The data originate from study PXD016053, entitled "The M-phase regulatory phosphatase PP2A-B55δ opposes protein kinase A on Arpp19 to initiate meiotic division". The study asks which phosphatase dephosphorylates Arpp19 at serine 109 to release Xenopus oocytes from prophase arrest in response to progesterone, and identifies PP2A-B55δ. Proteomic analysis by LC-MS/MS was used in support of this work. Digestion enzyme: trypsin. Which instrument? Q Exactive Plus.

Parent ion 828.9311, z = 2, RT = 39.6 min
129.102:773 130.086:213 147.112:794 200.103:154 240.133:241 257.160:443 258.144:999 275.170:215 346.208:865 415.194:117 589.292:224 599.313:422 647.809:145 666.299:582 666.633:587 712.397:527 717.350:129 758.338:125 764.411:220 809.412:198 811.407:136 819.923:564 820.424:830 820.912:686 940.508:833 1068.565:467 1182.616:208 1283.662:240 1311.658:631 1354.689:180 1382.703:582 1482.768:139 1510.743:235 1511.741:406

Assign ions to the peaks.
147.112,y_1+
275.170,y_2+
346.208,y_3+
589.292,y_5+
717.350,y_6+
764.411,y_13++
415.194,b_3+
599.313,b_5+
712.397,b_6+
940.508,b_8+
1068.565,b_9+
1182.616,b_10+
1311.658,b_11+
1510.743,b_13+
129.102,y_1-H2O+
130.086,y_1-NH3+
257.160,y_2-H2O+
258.144,y_2-NH3+
1354.689,y_12-NH3+
809.412,b_7-H2O+
1283.662,a_11+
819.923,parent-H2O++
200.103,internal-AQ
820.424,parent-H2O++ 13C
1511.741,b_13+ 13C

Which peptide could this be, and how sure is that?
EREAILDIQNEAQK
Probability: 99%

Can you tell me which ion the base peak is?
Ion y_2-NH3+ is the peak at m/z 258.144: the last 2 residues (QK), charge 1+ after loss of ammonia.

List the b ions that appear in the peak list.
b3, b5, b6, b8, b9, b10, b11 and b13.